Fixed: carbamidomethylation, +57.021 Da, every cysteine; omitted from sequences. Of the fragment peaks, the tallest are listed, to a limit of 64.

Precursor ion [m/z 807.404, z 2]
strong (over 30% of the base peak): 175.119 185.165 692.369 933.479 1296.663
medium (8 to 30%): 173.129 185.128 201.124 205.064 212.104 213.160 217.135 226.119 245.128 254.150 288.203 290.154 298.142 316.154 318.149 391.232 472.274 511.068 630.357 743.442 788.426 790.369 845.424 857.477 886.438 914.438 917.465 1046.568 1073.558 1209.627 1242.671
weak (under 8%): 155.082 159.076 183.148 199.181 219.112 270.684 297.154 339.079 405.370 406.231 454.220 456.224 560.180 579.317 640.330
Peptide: M(ox)GLSYLPQEASVFR (0.99)
Elemental formula: C72H112N18O22S
Backbone bonds with an ion: 7 of 13
Species: Cupriavidus metallidurans
Order not shown by the fragments: M1-G2, P7-E9, A10-F13
Annotation: 175.119 -> y1+ | 579.317 -> y5+ | 933.479 -> y8+ | 1046.568 -> y9+ | 1209.627 -> y10+ | 1296.663 -> y11+ | 205.064 -> b2+ | 318.149 -> b3+ | 640.330 -> y11-NH3++ | 254.150 -> b3-CH4SO+ | 290.154 -> a3+

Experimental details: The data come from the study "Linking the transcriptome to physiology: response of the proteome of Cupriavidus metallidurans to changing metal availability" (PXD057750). Source species: Cupriavidus metallidurans CH34. Proteins were digested with trypsin. The peptide ions were fragmented by HCD; the mass spectrometer was Orbitrap Exploris 480.